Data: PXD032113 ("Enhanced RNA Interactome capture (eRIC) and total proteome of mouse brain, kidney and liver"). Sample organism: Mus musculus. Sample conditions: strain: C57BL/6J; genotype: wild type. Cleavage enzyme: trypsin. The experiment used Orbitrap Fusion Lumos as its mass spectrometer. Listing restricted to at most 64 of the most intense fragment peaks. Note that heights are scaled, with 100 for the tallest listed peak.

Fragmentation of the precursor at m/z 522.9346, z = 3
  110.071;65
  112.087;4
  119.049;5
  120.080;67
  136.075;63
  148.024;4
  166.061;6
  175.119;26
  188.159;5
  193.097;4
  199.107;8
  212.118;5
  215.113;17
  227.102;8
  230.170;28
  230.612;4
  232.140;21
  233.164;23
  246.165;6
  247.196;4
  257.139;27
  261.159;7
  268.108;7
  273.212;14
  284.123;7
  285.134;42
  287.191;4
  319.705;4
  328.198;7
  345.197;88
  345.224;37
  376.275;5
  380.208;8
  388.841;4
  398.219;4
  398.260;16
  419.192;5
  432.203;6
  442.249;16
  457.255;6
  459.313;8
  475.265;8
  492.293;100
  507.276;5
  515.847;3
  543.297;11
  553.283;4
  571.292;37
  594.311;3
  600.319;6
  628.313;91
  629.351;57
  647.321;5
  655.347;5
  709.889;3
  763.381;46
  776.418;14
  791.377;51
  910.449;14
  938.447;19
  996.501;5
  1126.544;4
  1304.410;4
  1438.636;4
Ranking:
#1 [+229.1629]-DPEGYFHFIGR | 0.99
Mods: a TMT 6/10/11-plex tag on the N-terminus | Precursor error: -0.6 ppm | Matched intensity: 86% | Bond coverage: 10 of 10 | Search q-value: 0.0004 | Organism: Mus musculus | Precursor neutral mass: 1565.782 Da | Stretches of unproven order: none
Annotation:
| m/z | ion |
|---|---|
| 175.119 | y1 |
| 232.140 | y2 |
| 345.224 | y3 |
| 492.293 | y4 |
| 629.351 | y5 |
| 776.418 | y6 |
| 996.501 | y8 |
| 345.197 | b1 |
| 442.249 | b2 |
| 571.292 | b3 |
| 628.313 | b4 |
| 791.377 | b5 |
| 938.447 | b6 |
| 215.113 | y2-NH3 |
| 328.198 | y3-NH3 |
| 475.265 | y4-NH3 |
| 553.283 | b3-H2O |
| 543.297 | a3 |
| 600.319 | a4 |
| 763.381 | a5 |
| 910.449 | a6 |
| 199.107 | PE-CO internal |
| 227.102 | PE internal |
| 233.164 | FI-CO internal |
| 257.139 | FH-CO internal |
| 261.159 | FI internal |
| 284.123 | PEG internal |
| 285.134 | FH internal |
| 398.219 | HFI internal |
| 432.203 | FHF internal |
| 110.071 | immonium H |
| 112.087 | immonium R-NH3 |
| 120.080 | immonium F |
| 136.075 | immonium Y |
| 230.170 | whole tag |